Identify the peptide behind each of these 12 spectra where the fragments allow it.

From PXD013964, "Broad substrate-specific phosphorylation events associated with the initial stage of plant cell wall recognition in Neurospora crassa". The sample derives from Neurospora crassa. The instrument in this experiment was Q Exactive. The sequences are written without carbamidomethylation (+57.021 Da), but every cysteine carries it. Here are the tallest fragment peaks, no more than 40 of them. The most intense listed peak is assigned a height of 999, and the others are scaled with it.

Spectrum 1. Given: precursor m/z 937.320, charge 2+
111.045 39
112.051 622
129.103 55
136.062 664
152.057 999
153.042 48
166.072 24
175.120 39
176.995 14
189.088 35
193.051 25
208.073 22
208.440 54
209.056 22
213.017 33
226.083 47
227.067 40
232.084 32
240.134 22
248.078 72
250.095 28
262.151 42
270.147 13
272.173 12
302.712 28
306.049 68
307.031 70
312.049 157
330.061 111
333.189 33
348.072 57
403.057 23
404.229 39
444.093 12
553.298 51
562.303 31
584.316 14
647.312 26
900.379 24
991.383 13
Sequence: no peptide assigned
Neutral mass: 1872.625 Da

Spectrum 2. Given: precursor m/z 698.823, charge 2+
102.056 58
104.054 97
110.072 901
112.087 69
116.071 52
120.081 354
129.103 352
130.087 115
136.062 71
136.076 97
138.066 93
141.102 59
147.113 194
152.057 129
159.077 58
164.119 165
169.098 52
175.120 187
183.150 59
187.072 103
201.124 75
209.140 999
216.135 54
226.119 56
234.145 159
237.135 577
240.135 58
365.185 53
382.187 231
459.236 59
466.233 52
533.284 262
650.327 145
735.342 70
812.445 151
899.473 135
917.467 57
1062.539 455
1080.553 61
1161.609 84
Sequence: HVYSPLS[Phospho]PNFR (confidence 90%); or HVYS[Phospho]PLSPNFR (confidence 10%)
Same sequence; the site is what is uncertain.
Modified residues: phosphorylation on S7; Chemical formula: C61H90N17O19P; Neutral mass: 1395.631 Da
Peak identities under the best match: 110.072 immonium H | 112.087 immonium R-NH3 | 120.081 immonium F | 136.076 immonium Y | 175.120 y1 | 209.140 a2 | 237.135 b2 | 382.187 b3-H2O | 533.284 y4 | 812.445 y7-H3PO4 | 899.473 y8-H3PO4 | 1062.539 y9-H3PO4 | 1161.609 y10-H3PO4

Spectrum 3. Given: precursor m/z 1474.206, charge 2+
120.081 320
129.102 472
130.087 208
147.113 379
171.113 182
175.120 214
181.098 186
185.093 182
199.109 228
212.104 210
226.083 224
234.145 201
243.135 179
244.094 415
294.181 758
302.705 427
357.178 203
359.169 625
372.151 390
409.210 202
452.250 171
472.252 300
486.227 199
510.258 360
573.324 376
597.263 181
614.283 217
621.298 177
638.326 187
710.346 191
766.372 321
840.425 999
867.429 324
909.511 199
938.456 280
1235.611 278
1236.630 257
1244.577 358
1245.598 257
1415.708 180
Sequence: no peptide assigned
Neutral mass: 2946.397 Da

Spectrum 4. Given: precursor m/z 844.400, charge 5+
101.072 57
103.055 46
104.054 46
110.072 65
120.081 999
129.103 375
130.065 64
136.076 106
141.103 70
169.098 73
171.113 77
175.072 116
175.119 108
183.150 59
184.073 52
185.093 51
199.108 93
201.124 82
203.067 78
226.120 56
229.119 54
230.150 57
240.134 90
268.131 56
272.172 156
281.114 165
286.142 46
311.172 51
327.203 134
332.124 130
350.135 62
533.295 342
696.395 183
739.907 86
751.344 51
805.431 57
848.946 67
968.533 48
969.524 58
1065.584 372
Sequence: not identified
Neutral mass: 4216.964 Da

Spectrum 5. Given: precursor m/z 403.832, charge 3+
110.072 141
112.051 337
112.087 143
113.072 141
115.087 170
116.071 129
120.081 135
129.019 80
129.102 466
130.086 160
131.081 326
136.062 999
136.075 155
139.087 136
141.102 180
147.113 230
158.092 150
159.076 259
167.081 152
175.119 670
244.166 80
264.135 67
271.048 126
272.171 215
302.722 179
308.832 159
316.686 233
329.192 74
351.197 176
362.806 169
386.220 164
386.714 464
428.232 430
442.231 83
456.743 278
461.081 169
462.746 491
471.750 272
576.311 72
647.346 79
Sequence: AST[Phospho]AS[Phospho]FRGPR (confidence 60%); or AS[Phospho]TAS[Phospho]FRGPR (confidence 35%)
Same sequence; the site is what is uncertain.
Neutral mass: 1208.474 Da
Peak identities under the best match: 112.087 immonium R-NH3 | 120.081 immonium F | 131.081 a2 | 158.092 y1-NH3 | 159.076 b2 | 175.119 y1 | 272.171 y2 | 316.686 y5^2 | 329.192 y3 | 351.197 y6-H3PO4^2 | 386.714 y7-H3PO4^2

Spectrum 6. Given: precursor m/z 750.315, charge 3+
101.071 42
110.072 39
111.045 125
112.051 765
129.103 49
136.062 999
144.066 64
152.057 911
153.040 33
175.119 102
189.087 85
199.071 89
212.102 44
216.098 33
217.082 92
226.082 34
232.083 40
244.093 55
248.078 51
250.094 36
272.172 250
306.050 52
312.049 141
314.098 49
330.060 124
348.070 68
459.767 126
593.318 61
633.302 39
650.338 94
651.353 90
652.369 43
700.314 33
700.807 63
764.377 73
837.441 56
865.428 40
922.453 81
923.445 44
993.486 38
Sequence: unassigned
Neutral mass: 2247.923 Da

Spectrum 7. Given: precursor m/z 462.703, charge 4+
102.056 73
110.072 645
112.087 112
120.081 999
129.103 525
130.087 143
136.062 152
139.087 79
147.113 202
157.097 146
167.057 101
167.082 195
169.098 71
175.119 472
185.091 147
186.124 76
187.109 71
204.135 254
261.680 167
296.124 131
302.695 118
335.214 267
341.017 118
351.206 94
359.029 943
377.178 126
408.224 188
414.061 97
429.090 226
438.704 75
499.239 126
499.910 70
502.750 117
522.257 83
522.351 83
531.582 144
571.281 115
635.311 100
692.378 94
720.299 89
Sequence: not identified
Neutral mass: 1846.783 Da

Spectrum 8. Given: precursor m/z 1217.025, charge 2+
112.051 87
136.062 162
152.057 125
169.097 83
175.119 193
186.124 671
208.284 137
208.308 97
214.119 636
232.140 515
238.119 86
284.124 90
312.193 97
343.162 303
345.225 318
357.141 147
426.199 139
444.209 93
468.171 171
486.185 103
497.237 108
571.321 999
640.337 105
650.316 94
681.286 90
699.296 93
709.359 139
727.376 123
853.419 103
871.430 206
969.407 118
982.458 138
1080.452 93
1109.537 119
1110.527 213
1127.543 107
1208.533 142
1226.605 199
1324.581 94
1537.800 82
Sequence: no peptide assigned
Neutral mass: 2432.035 Da

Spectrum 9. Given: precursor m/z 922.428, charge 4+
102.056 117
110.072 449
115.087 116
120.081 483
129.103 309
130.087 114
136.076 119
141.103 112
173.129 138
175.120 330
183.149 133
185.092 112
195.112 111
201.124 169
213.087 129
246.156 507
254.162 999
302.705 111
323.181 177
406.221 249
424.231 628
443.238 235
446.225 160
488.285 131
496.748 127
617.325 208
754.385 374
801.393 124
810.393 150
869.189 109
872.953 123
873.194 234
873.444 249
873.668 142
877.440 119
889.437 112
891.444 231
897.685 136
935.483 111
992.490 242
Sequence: no reliable match
Neutral mass: 3685.683 Da

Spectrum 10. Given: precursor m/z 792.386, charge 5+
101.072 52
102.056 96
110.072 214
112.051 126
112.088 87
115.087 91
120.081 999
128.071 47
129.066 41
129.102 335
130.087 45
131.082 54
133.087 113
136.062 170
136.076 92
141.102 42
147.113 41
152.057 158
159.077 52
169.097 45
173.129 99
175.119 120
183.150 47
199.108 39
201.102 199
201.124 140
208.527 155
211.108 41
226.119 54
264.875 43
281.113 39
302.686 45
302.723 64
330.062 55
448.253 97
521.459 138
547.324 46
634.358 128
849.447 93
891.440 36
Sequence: no confident match
Neutral mass: 3956.894 Da

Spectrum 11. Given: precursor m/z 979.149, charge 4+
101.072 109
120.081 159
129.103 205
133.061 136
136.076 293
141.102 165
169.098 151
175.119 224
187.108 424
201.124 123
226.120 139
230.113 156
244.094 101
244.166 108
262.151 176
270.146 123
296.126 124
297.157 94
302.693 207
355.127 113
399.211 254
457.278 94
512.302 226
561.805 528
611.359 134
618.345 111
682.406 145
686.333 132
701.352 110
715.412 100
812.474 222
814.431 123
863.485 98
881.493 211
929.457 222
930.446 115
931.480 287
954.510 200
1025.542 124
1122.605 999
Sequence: no confident match
Neutral mass: 3912.567 Da

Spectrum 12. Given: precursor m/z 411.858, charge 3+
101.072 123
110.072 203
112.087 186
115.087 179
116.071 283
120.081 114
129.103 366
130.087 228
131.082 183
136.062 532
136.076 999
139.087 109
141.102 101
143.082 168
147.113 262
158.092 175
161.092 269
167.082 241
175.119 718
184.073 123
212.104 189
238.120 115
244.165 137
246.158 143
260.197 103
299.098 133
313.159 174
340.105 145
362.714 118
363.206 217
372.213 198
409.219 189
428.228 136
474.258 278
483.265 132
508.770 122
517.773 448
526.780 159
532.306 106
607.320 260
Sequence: TSTRT[Phospho]PTYAR (confidence 45%); or TST[Phospho]RTPTYAR (confidence 25%); or TS[Phospho]TRTPTYAR (confidence 20%); or T[Phospho]STRTPTYAR (confidence 5%)
Same sequence; the site is what is uncertain.
Neutral mass: 1232.552 Da
Peak identities under the best match: 112.087 immonium R-NH3 | 136.076 immonium Y | 158.092 y1-NH3 | 161.092 a2 | 175.119 y1 | 246.158 y2 | 409.219 y3 | 428.228 b4-H2O | 474.258 y8-H3PO4^2 | 517.773 y9-H3PO4^2 | 607.320 y5